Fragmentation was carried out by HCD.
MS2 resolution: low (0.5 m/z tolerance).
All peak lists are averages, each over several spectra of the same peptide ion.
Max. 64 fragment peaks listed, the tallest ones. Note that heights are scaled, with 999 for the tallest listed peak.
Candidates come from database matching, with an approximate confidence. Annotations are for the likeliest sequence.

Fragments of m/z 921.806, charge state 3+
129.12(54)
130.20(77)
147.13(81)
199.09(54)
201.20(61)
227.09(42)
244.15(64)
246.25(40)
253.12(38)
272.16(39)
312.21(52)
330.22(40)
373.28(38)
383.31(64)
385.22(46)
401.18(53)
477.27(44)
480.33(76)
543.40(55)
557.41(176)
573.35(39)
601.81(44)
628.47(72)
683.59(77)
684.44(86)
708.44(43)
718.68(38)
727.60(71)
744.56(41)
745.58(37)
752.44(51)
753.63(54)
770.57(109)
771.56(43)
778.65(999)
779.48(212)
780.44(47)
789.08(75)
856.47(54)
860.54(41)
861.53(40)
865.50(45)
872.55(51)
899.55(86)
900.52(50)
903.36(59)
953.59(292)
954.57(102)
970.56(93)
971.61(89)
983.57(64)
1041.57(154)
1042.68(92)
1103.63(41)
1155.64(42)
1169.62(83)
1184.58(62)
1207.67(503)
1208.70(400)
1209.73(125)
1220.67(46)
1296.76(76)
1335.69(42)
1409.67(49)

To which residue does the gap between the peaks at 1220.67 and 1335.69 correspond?
For a gap of 115.02, the match is aspartate (D), with residue mass 115.03.

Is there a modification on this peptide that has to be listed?
None.

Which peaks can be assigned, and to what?
147.13 = y1 +K, 246.25 = y2 +V, 557.41 = y5 +PVD, 628.47 = y6 +A, 953.59 = y9 +PEV, 477.27 = y9^2, 1169.62 = y11 +SE, 865.50 = y17^2, 480.33 = b4, 373.28 = b7^2 +PPA, 860.54 = b8 +D, 1220.67 = b12, 1335.69 = b13 +D, 129.12 = y1-H2O, 130.20 = y1-NH3, 253.12 = b2-NH3, 1103.63 = b11-H2O

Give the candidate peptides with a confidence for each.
{"IRPLPPADSSSVDTSASEPEVAPVDVK": "confident, 99%"}

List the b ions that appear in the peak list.
b4, b7, b8, b12 and b13.

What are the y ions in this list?
y1, y2, y5, y6, y9, y11 and y17.